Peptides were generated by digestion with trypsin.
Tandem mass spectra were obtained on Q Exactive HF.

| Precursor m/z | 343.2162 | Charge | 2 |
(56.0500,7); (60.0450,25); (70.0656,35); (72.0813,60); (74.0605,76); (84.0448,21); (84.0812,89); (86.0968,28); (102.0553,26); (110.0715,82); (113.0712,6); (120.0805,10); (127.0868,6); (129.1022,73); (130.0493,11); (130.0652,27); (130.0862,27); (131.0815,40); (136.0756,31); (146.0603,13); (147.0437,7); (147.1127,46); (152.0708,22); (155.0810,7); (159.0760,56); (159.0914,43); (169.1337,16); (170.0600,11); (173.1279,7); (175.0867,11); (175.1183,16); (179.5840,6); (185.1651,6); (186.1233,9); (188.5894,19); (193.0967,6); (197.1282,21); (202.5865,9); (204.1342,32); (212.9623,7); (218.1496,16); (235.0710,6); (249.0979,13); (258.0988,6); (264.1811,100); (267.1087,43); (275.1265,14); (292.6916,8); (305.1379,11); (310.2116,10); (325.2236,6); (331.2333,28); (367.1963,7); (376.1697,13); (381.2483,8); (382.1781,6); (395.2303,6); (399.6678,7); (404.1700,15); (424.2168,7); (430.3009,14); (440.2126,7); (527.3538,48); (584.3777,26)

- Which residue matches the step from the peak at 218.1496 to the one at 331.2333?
  Difference 113.0837, in line with leucine or isoleucine (L/I) (residue mass 113.0841).

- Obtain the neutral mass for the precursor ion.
  The m/z less the proton mass (1.00728), all multiplied by 2, is 684.418 Da.

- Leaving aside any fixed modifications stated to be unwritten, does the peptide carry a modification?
  No modifications to list.

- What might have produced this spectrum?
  {"TGPVLAK": 0.98}

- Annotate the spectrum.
  264.18  y(5)^2+
84.08  immonium K-NH3
74.06  a(1)
129.10  y(1)-H2O
72.08  immonium V
159.08  b(2)
527.35  y(5)
147.11  y(1)
131.08  a(2)
70.07  immonium P
331.23  y(3)
86.10  immonium L/I
130.09  y(1)-NH3
584.38  y(6)
197.13  int(PV)
169.13  int(PV-CO)
218.15  y(2)
430.30  y(4)
310.21  int(PVL)
292.69  y(6)^2+
381.25  int(PVLA)
155.08  int(GP)
127.09  int(GP-CO)

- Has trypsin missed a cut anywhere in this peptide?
  No site was missed.

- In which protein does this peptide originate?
  Bridging integrator 3 (BIN3, Q08DY1), residues 151 to 157.

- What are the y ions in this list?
  y1, y2, y3, y4, y5 and y6.